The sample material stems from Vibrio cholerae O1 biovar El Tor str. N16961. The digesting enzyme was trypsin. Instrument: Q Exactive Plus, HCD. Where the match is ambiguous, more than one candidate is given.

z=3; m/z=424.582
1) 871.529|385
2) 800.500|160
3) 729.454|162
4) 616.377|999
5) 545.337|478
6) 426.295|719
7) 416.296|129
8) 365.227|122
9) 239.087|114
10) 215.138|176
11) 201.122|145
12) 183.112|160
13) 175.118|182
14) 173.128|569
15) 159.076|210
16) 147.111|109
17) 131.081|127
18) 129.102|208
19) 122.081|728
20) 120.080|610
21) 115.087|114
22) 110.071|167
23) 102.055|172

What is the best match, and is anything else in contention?
ASIEAALAEIKR
Certainty: 0.99
Not ruled out: -

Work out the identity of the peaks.
616.38 y5, 173.13 int SI-CO, 545.34 y4, 871.53 y8, 159.08 b2, 175.12 y1, 102.06 immonium E, 729.45 y6, 183.11 int SI-H2O, 800.50 y7, 201.12 int SI, 416.30 y3, 131.08 a2, 365.23 y6++

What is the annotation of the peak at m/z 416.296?
The peak at m/z 416.296 is the ion y3, which here means the last 3 residues (IKR), charge 1+.

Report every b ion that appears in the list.
b2.

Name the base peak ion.
The peak at m/z 616.377 belongs to y5, i.e. the last 5 residues (AEIKR), charge 1+.